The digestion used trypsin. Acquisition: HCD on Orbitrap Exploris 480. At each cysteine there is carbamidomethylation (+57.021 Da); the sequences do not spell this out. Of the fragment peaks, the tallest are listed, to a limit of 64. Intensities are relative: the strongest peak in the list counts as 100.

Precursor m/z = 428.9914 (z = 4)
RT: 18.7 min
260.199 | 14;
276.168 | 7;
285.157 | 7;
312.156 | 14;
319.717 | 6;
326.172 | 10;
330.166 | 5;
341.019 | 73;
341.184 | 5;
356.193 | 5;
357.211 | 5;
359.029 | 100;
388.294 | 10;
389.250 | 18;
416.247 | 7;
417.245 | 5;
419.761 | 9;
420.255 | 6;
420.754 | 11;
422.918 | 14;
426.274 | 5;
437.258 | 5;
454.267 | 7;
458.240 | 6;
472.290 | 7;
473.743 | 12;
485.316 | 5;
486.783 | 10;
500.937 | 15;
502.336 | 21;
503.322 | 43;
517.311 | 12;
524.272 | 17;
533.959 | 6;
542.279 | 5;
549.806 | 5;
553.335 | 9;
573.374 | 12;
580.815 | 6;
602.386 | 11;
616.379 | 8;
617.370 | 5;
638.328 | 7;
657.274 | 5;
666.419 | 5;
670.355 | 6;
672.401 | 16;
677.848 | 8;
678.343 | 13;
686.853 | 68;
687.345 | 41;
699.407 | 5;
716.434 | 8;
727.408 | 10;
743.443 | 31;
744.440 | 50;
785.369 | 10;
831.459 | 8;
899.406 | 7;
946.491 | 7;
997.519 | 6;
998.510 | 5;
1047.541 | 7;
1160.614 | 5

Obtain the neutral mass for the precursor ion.
Taking the proton mass 1.00728 off the m/z and then multiplying by 4 gives 1711.936 Da.

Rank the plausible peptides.
LVKPDLTDDNVDKLK (very high, 99%)

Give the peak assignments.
{"y(12)^2": 686.853, "y(4)": 503.322, "y(9)^2": 524.272, "y(13)^3": 500.937, "internal DLT-18": 312.156, "y(2)": 260.199, "y(12)-17^2": 678.343, "y(8)^2": 473.743, "y(5)": 602.386, "internal PDL": 326.172, "y(3)": 388.294, "b(5)": 553.335, "y(12)-18^2": 677.848, "y(6)": 716.434, "y(7)": 831.459, "y(9)": 1047.541, "y(8)": 946.491, "internal KPDL": 454.267, "y(11)^2": 638.328, "y(14)^3": 533.959, "b(9)": 997.519, "y(12)^3": 458.240, "y(10)^2": 580.815, "internal KPD": 341.184, "internal DLT": 330.166, "internal PDLTDD": 657.274, "y(10)": 1160.614, "b(6)": 666.419, "y(6)-17": 699.407, "y(4)-18": 485.316}